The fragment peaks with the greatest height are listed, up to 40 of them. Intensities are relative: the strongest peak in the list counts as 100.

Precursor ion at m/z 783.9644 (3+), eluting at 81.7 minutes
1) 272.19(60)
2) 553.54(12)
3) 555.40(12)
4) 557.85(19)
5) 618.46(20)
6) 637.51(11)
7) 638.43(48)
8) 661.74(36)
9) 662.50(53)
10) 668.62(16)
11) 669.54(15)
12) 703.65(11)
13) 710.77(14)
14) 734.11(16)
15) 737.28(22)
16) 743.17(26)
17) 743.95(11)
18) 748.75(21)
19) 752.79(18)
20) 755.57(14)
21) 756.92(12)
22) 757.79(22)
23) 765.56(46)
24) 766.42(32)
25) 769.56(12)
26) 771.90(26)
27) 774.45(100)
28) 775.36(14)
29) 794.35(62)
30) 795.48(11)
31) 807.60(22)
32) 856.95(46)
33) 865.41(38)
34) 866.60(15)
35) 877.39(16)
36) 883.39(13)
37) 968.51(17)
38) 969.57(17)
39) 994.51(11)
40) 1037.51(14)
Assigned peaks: 638.43 = y5, 737.28 = y6 +V, 794.35 = y7 +G, 865.41 = y8 +A, 618.46 = b5, 877.39 = b7 +C(cam)V, 1037.51 = b8 +C(cam), 743.17 = b12++, 807.60 = b14++ +AG, 856.95 = b15++ +V, 994.51 = b17++ or y9-H2O, 795.48 = y7 isotope, 866.60 = y8 isotope
Likeliest peptide: C(pam)EEGQC(cam)VC(cam)DEGFAGVDC(cam)SEK
Match confidence: 0.35
Precursor neutral mass: 2348.871 Da

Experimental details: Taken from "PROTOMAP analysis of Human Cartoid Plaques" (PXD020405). Organism: Homo sapiens. Sample details: material: carotid atherosclerotic plaque tissue; clinical group: carotid atherosclerosis; method: SDS-PAGE in-gel tryptic digest, label-free LC-MS/MS; fraction: gel band 1. The digestion used trypsin. Dissociation method: CID. Fragment tolerance: 0.5 m/z.